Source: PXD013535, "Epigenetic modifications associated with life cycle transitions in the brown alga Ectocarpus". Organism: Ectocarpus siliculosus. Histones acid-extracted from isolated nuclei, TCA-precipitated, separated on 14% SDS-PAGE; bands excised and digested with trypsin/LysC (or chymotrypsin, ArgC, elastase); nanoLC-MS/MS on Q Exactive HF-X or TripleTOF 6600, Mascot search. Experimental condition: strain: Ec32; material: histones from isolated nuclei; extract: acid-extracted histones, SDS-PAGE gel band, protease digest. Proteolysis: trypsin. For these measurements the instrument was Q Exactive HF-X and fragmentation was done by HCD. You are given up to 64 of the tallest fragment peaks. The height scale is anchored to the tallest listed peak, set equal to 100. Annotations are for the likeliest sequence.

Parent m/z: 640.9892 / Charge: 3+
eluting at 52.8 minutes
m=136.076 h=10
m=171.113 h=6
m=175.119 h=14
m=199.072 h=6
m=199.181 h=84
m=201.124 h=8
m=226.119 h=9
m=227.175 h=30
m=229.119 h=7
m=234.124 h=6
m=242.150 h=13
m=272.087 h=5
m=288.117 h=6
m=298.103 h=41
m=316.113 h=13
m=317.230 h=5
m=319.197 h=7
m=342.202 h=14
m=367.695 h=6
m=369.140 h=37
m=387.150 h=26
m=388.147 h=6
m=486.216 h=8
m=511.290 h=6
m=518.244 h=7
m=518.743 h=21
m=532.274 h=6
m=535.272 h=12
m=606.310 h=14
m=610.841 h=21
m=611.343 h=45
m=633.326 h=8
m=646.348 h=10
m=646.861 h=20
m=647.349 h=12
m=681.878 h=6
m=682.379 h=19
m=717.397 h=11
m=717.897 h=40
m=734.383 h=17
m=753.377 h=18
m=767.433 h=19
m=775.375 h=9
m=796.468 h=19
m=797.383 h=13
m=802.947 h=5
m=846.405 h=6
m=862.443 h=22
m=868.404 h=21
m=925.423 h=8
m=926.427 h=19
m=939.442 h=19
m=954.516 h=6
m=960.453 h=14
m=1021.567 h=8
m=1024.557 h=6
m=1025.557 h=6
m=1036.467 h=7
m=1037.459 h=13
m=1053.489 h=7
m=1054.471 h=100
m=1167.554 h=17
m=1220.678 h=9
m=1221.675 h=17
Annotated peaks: 175.12: y1 +R | 734.38: y6 | 367.70: y6++ | 862.44: y8 +GA | 775.38: b6 | 846.41: b7 +A | 960.45: b8 +N | 136.08: immonium Y
Putative peptide: REFNVEANVGAPEVAYR - 0.90
Modified residues: none | Elemental formula: C84H129N25O27 | Calculated monoisotopic mass: 1919.9490 Da | Precursor error: -1.7 ppm | Source protein: Elongation factor G, mitochondrial (PEFG, D8LFY4) | Species: Ectocarpus siliculosus | Order taken from the database: R1-E6, G10-A11, P12-Y16